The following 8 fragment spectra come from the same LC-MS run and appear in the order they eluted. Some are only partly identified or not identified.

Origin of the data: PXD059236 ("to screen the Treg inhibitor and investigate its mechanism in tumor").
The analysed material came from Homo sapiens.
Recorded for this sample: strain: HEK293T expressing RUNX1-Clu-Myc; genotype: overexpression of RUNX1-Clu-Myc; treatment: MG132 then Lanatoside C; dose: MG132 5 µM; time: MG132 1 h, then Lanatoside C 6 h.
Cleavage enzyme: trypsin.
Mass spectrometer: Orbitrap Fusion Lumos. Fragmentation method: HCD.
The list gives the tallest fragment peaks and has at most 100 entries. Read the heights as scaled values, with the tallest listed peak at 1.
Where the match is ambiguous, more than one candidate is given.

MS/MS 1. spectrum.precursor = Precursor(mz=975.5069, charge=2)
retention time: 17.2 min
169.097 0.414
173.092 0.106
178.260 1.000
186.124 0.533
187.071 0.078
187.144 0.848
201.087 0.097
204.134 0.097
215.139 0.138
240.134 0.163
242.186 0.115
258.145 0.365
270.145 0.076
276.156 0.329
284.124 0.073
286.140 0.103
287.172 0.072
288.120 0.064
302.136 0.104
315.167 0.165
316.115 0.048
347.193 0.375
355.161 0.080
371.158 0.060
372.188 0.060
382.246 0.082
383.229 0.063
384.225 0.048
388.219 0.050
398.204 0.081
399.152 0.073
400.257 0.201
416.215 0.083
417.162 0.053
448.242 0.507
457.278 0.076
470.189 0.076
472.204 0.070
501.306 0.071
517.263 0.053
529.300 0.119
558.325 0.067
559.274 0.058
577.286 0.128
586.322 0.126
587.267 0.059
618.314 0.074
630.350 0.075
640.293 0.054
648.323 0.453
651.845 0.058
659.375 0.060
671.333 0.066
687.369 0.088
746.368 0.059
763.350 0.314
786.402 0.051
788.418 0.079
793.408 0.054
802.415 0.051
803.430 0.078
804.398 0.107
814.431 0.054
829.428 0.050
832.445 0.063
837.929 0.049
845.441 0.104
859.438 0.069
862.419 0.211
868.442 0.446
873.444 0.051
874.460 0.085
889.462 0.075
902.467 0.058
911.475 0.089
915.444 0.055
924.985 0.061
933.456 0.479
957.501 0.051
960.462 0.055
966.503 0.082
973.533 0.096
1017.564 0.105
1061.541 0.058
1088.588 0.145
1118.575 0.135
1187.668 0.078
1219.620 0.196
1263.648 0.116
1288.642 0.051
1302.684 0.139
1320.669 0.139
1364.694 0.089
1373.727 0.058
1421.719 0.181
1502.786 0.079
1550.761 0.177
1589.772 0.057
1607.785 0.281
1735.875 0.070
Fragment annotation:
y_2+ +EK: 276.16
y_3+ +A: 347.19
y_4+ +T: 448.24
y_5+ +E: 577.29
y_6+ +A: 648.32
y_7+ +D: 763.35
y_8+ +V: 862.42
y_9+ +A: 933.46
y_10+ +K[+57.0215]: 1118.58
y_11+ +T: 1219.62
y_12+ +T: 1320.67
y_13+ +T: 1421.72
y_14+ +E: 1550.76
y_15+ +G: 1607.79
y_15++: 804.40
y_16+ +K: 1735.88
y_16++: 868.44
y_17++ +L: 924.99
b_2+ +TL: 215.14
b_4+ +KG: 400.26
b_5+ +E: 529.30
b_6+ +T: 630.35
b_8+ +TT: 832.45
b_9+ +K[+57.0215]: 1017.56
b_11+ +AV: 1187.67
b_12+ +D: 1302.68
b_12++: 651.85
b_13+ +A: 1373.73
b_13++: 687.37
b_14+ +E: 1502.79
b_15++ +T: 802.42
b_16++ +A: 837.93
y_2-H2O+: 258.15
y_5-H2O+: 559.27
y_9-H2O+: 915.44
y_15-H2O+: 1589.77
y_16-H2O++: 859.44
b_4-H2O+: 382.25
b_4-NH3+: 383.23
b_8-H2O+: 814.43
b_15-H2O++: 793.41
b_16-NH3++: 829.43
a_2+: 187.14
a_5+: 501.31
p-H2O++: 966.50
TA internal: 173.09
KG internal: 186.12
GE internal: 187.07
AE internal: 201.09
LK internal: 242.19
AET-H2O internal: 284.12
AVD internal: 286.14
TK[+57.0215] internal: 287.17
GET internal: 288.12
AET internal: 302.14
KGE internal: 315.17
DAE internal: 316.12
TTK[+57.0215] internal: 388.22
KGET internal: 416.22
DAET internal: 417.16
TK[+57.0215]AV internal: 457.28
Best match: TLKGETTTK[+57.0215]AVDAETAEK
Estimated probability: 0.75
Other contenders: other 0.25

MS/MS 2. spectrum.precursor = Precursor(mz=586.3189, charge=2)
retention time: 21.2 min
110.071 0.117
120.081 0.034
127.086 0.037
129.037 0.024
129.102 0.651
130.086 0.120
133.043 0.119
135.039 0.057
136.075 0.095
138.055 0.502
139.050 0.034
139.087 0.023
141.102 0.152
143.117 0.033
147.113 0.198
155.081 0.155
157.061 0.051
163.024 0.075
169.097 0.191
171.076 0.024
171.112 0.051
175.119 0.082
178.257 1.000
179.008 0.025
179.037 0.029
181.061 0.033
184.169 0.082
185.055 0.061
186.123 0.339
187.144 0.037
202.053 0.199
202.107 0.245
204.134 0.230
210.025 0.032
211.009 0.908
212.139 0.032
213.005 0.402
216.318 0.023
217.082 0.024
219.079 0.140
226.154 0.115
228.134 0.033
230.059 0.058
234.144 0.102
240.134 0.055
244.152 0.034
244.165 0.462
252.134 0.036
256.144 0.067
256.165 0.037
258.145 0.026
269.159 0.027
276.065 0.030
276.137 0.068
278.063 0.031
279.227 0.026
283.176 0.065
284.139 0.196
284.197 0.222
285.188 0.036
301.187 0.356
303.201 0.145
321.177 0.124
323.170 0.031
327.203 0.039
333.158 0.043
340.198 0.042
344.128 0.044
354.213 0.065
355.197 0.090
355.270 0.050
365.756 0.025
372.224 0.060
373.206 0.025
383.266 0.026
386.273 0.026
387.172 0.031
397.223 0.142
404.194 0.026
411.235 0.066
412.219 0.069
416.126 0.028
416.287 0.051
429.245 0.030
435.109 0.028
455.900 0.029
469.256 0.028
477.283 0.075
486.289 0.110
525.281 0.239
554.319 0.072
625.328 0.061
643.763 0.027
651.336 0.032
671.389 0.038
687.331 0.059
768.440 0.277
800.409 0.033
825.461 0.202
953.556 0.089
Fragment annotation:
y_1+ +K: 147.11
y_2+ +P: 244.17
y_3+ +Q: 372.22
y_5+ +WI: 671.39
y_6+ +P: 768.44
y_7+ +K[+57.0215]: 953.56
y_7++: 477.28
b_2+ +AM[+15.9949]: 219.08
b_3+ +K[+57.0215]: 404.19
b_5+ +PW: 687.33
b_6+ +I: 800.41
y_1-H2O+: 129.10
y_1-NH3+: 130.09
y_2-H2O+: 226.15
y_3-H2O+: 354.21
y_3-NH3+: 355.20
b_2-CH4SO+: 155.08
b_3-CH4SO+: 340.20
b_3-NH3+: 387.17
p-CH4SO++: 554.32
Best match: AM[+15.9949]K[+57.0215]PWIQPK
Estimated probability: 0.40
Other contenders: other 0.60

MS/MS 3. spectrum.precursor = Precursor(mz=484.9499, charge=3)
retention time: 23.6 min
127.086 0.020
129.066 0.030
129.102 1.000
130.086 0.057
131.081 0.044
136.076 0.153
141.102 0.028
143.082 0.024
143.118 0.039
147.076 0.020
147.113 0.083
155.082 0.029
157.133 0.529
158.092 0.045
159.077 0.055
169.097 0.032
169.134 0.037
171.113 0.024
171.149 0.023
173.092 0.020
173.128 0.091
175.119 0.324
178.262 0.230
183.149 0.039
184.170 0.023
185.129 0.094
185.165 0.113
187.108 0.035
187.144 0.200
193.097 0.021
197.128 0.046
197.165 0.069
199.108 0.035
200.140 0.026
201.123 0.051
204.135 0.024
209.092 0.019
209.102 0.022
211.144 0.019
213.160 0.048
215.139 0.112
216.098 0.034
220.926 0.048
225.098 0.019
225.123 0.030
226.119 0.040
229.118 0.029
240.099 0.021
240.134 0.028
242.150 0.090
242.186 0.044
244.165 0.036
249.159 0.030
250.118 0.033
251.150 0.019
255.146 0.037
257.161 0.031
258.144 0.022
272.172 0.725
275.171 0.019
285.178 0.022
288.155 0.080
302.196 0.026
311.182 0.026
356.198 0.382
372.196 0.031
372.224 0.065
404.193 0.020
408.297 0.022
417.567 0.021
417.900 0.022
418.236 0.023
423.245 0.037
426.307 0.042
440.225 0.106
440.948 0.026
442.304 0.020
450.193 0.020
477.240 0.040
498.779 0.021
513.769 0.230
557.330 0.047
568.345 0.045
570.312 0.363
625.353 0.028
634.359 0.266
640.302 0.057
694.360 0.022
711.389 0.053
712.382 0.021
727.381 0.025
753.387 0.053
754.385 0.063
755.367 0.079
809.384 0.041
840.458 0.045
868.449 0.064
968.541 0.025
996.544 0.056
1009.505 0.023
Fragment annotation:
y_1+ +R: 175.12
y_2+ +P: 272.17
y_6+: 711.39
y_6++: 356.20
y_9++ +TVD: 513.77
y_10++ +I: 570.31
y_11++ +K: 634.36
y_11+++: 423.25
b_2+ +AI: 185.13
b_4+ +KI: 426.31
y_1-NH3+: 158.09
y_2-NH3+: 255.15
y_6-NH3+: 694.36
y_7-NH3+: 809.38
y_9-NH3+: 1009.51
y_11-H2O++: 625.35
b_4-H2O+: 408.30
a_2+: 157.13
GP-CO internal: 127.09
GP internal: 155.08
TV-CO internal: 173.13
IT-CO internal: 187.14
IT-H2O internal: 197.13
TV internal: 201.12
IT internal: 215.14
IK internal: 242.19
GPR internal: 311.18
GPRE internal: 440.23
KITV internal: 442.30
Best match: AIKITVDGPREPR as its M+1 isotope
Estimated probability: 0.99
Mods: none | Formula: C63H110N20O19 | Bonds covered: 6 of 12 | Species: Homo sapiens

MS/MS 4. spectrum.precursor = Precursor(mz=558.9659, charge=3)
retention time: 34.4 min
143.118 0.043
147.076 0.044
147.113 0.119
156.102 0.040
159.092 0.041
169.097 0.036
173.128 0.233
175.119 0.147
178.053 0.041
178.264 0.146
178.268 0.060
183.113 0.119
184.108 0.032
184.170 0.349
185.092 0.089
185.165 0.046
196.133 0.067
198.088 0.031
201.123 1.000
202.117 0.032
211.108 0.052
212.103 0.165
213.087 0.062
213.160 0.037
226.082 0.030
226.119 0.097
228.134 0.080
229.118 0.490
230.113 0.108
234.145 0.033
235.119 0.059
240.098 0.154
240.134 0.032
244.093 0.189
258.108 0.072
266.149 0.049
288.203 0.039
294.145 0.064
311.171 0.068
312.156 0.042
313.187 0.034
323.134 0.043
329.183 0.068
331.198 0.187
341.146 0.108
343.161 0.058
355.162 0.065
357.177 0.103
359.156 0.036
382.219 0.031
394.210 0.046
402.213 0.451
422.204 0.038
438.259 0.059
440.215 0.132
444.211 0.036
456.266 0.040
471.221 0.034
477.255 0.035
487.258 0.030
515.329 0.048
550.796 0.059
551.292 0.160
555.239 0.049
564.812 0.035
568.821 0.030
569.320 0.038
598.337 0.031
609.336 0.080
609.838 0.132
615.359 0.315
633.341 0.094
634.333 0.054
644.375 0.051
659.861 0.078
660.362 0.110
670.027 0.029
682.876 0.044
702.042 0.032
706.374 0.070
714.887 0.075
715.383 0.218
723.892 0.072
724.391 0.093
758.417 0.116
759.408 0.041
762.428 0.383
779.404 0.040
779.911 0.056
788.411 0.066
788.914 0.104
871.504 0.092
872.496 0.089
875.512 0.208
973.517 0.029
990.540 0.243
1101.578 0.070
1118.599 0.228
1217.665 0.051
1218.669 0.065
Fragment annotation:
y_1+ +K: 147.11
y_2+ +S: 234.15
y_3+ +P: 331.20
y_6+ +GRA: 615.36
y_7+ +F: 762.43
y_8+ +L: 875.51
y_8++: 438.26
y_9+ +D: 990.54
y_10+ +Q: 1118.60
y_11+ +V: 1217.67
y_11++: 609.34
y_12++ +T: 659.86
y_13++ +Q: 723.89
y_14++ +Q[+0.9840]: 788.41
b_2+ +VQ[+0.9840]: 229.12
b_3+ +Q: 357.18
y_3-H2O+: 313.19
y_6-NH3+: 598.34
y_9-NH3+: 973.52
y_9-NH3++: 487.26
y_10-NH3+: 1101.58
y_10-H2O++: 550.80
y_10-NH3++: 551.29
y_13-H2O++: 714.89
y_13-NH3++: 715.38
y_14-H2O++: 779.40
b_2-H2O+: 211.11
b_4-H2O+: 440.22
a_2+: 201.12
a_3+: 329.18
AP internal: 169.10
PS internal: 185.09
QT-CO internal: 202.12
QT-H2O internal: 212.10
VQ internal: 228.13
QT internal: 230.11
QD internal: 244.09
Q[+0.9840]Q internal: 258.11
Q[+0.9840]QT-H2O internal: 341.15
VQD internal: 343.16
Q[+0.9840]QT internal: 359.16
GRAP internal: 382.22
TVQD internal: 444.21
y_12++ M+1: 660.36
y_13++ M+1: 724.39
y_14-H2O++ M+1: 779.91
y_14++ M+1: 788.91
y_11+ M+1: 1218.67
Best match: VQ[+0.9840]QTVQDLFGRAPSK
Estimated probability: 0.75
Other contenders: VQQ[+0.9840]TVQDLFGRAPSK 0.20
The peaks do not settle the modification site.
Species: Homo sapiens

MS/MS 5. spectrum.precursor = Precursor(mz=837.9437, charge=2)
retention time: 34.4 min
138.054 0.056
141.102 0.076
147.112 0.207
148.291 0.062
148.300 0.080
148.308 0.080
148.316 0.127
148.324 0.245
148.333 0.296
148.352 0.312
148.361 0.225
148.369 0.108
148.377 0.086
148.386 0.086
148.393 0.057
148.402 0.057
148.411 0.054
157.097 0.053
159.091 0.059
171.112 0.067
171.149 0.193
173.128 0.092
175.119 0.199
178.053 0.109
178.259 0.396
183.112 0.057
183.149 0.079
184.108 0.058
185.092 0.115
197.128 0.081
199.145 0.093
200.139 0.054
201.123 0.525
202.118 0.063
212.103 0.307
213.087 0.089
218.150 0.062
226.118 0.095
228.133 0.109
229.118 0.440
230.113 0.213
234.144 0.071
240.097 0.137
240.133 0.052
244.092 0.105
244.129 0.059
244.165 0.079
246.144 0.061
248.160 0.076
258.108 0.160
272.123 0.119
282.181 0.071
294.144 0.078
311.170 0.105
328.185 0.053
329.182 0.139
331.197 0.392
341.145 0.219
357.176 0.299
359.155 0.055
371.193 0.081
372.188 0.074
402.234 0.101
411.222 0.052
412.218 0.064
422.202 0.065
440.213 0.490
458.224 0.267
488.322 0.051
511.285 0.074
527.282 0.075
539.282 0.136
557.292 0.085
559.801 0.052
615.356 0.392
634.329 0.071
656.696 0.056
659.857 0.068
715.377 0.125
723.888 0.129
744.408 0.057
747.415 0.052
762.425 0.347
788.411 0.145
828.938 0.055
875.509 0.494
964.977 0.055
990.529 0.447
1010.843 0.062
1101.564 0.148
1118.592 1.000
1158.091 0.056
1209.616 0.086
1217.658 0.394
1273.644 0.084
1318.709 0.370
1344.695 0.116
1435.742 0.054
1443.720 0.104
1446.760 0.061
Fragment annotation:
y_1+ +K: 147.11
y_2+ +S: 234.14
y_3+ +P: 331.20
y_4+ +A: 402.23
y_6+ +GR: 615.36
y_7+ +F: 762.43
y_8+ +L: 875.51
y_9+ +D: 990.53
y_10+ +Q: 1118.59
y_10++: 559.80
y_11+ +V: 1217.66
y_12+ +T: 1318.71
y_12++: 659.86
y_13+ +Q: 1446.76
y_13++: 723.89
y_14++ +Q[+0.9840]: 788.41
b_2+ +VQ[+0.9840]: 229.12
b_3+ +Q: 357.18
b_4+ +T: 458.22
b_5+ +V: 557.29
b_11+: 1273.64
b_12+ +A: 1344.70
y_7-H2O+: 744.41
y_10-NH3+: 1101.56
y_13-NH3++: 715.38
b_4-H2O+: 440.21
b_5-H2O+: 539.28
a_2+: 201.12
a_3+: 329.18
p-H2O++: 828.94
PS-CO internal: 157.10
PS internal: 185.09
VQ-CO internal: 200.14
QT-CO internal: 202.12
QT-H2O internal: 212.10
VQ internal: 228.13
QT internal: 230.11
QD internal: 244.09
Q[+0.9840]Q internal: 258.11
Q[+0.9840]QT-H2O internal: 341.15
Q[+0.9840]QT internal: 359.16
Best match: VQ[+0.9840]QTVQDLFGRAPSK
Estimated probability: 0.99
Mods: deamidation on Q2 | Formula: C73H119N21O24 | Bonds covered: 13 of 14 | Species: Homo sapiens

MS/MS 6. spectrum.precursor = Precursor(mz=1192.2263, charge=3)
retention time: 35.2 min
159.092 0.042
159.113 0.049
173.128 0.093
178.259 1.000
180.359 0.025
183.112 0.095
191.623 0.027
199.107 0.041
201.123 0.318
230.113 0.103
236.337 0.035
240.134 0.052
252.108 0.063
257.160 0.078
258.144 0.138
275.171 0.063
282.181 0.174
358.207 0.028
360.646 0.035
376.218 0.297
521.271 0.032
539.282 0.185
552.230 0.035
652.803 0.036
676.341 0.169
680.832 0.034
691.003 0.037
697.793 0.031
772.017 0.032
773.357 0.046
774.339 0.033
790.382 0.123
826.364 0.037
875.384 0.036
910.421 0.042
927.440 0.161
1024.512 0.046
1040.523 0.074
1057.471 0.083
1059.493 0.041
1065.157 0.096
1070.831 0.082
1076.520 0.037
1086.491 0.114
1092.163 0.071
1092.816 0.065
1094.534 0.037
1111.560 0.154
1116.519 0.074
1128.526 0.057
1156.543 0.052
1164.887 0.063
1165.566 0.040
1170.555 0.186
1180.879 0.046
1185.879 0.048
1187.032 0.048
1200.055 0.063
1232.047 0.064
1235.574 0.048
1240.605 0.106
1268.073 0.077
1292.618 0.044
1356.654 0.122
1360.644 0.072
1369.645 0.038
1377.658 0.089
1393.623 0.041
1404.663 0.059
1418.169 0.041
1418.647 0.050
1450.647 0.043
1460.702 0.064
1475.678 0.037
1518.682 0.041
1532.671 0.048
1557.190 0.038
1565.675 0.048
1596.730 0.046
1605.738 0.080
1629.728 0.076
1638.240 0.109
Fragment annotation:
y_2+ +QK: 275.17
y_3+ +T: 376.22
y_4+ +Y: 539.28
y_5+ +H: 676.34
y_6+ +N: 790.38
y_7+ +H: 927.44
y_8+ +L: 1040.52
y_9+ +A: 1111.56
y_10+ +E: 1240.61
y_11+ +H: 1377.66
y_27+++: 1092.16
b_2+ +LS: 201.12
b_12+: 1356.65
b_21++: 1232.05
y_2-H2O+: 257.16
y_2-NH3+: 258.14
y_3-H2O+: 358.21
y_4-H2O+: 521.27
y_6-NH3+: 773.36
y_7-NH3+: 910.42
y_9-NH3+: 1094.53
y_11-NH3+: 1360.64
y_12-CH4SO+: 1460.70
b_2-H2O+: 183.11
b_3-H2O+: 282.18
a_2+: 173.13
p-CH4SO+++: 1170.56
p-H2O+++: 1185.88
PT internal: 199.11
TQ internal: 230.11
HN internal: 252.11
HNHY internal: 552.23
immonium W: 159.09
Best match: LSVPTSEWQRGDVFTC[+57.0215]SVM[+15.9949]HEALHNHYTQK as its M+1 isotope
Estimated probability: 0.90
Mods: carbamidomethylation on C16 and oxidation on M19 | Formula: C155H233N45O49S2 | Bonds covered: 13 of 29

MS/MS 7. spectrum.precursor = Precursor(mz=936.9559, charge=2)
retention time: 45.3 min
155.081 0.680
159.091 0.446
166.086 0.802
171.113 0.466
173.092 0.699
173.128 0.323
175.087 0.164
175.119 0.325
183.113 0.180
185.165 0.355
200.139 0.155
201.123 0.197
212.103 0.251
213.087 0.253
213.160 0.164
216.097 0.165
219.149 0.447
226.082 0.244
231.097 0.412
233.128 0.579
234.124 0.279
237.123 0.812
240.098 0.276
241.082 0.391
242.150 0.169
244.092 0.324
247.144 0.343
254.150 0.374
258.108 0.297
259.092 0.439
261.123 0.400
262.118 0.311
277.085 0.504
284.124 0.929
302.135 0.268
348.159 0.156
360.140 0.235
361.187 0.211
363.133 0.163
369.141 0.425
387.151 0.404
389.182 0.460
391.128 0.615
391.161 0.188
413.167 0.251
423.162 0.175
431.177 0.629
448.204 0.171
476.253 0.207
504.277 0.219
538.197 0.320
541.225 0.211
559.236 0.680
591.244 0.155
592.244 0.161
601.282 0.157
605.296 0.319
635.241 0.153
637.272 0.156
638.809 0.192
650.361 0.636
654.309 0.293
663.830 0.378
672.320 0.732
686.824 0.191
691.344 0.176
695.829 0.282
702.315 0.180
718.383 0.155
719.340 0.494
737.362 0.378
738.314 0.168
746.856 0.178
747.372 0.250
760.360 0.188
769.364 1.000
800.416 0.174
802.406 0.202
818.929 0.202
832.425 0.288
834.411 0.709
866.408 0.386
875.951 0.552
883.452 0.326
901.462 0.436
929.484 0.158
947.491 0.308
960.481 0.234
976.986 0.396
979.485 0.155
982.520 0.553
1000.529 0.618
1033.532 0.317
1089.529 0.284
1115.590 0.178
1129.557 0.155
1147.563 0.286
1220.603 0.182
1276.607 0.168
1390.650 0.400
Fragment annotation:
y_1+ +F: 166.09
y_2+ +A: 237.12
b_2+ +AT: 173.09
b_3+ +E: 302.14
b_4+ +E: 431.18
b_5+ +Q: 559.24
b_6+ +L: 672.32
b_7+ +K: 800.42
b_8+ +T: 901.46
b_9+ +V: 1000.53
b_10+ +M[+15.9949]: 1147.56
b_11+ +E: 1276.61
b_11++: 638.81
b_12+ +N: 1390.65
b_12++: 695.83
b_13++ +F: 769.36
b_2-H2O+: 155.08
b_3-H2O+: 284.12
b_4-H2O+: 413.17
b_5-H2O+: 541.23
b_6-H2O+: 654.31
b_8-H2O+: 883.45
b_9-H2O+: 982.52
b_10-H2O+: 1129.56
b_12-H2O++: 686.82
b_13-H2O++: 760.36
TVM[+15.9949] internal: 348.16
TEE internal: 360.14
NFV internal: 361.19
EEQ-H2O internal: 369.14
EEQ internal: 387.15
M[+15.9949]EN internal: 391.13
ENF internal: 391.16
KTVM[+15.9949] internal: 476.25
M[+15.9949]ENF internal: 538.20
Best match: ATEEQLKTVM[+15.9949]ENFVAF
Estimated probability: 0.99
Mods: oxidation on M10 | Formula: C83H129N19O28S | Bonds covered: 14 of 15 | Species: Bos taurus | Peptide ends: one end was not made by the enzyme

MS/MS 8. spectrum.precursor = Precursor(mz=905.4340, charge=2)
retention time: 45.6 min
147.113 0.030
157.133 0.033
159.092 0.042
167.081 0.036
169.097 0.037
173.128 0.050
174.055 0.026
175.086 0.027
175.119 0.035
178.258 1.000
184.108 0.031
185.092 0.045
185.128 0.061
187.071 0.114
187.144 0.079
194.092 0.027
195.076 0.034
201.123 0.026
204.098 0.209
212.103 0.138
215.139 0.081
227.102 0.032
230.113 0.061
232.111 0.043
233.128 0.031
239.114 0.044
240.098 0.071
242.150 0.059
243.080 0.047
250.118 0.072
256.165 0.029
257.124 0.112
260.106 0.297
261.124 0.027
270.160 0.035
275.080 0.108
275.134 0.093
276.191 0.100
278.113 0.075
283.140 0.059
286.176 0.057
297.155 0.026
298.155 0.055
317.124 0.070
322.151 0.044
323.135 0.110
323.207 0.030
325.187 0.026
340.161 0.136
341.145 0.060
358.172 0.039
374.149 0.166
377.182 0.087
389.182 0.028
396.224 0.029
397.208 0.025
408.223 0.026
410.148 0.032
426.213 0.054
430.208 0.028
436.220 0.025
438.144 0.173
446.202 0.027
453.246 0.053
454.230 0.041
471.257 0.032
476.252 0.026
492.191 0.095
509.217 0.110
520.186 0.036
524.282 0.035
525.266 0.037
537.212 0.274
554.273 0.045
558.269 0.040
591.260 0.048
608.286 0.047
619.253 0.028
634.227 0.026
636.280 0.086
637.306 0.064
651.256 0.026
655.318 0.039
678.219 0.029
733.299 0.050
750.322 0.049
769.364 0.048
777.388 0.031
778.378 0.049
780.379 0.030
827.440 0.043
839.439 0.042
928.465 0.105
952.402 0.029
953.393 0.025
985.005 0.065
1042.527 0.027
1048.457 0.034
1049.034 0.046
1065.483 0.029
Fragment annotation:
y_2+ +AN: 204.10
y_3+ +A: 275.13
b_2+ +VC[+57.0215]: 260.11
b_3+ +N: 374.15
b_4+ +Y: 537.21
b_5+ +V: 636.28
b_6+ +N: 750.32
b_7+ +W[+15.9949]: 952.40
b_8+ +I: 1065.48
y_2-NH3+: 187.07
y_3-H2O+: 257.12
y_5-H2O+: 471.26
y_9-H2O+: 1042.53
b_4-NH3+: 520.19
b_5-NH3+: 619.25
b_6-NH3+: 733.30
b_8-NH3+: 1048.46
a_2+: 232.11
a_4+: 509.22
a_5+: 608.29
IAA internal: 256.17
TIA internal: 286.18
QQT-H2O internal: 340.16
QQT internal: 358.17
NYV internal: 377.18
NW[+15.9949]I internal: 430.21
C[+57.0215]NY internal: 438.14
NW[+15.9949]IQ internal: 558.27
immonium W: 159.09
Best match: VC[+57.0215]NYVNW[+15.9949]IQQTIAAN
Estimated probability: 0.90
Mods: carbamidomethylation on C2 and oxidation on W7 | Formula: C79H120N22O25S | Bonds covered: 9 of 14 | Species: Sus scrofa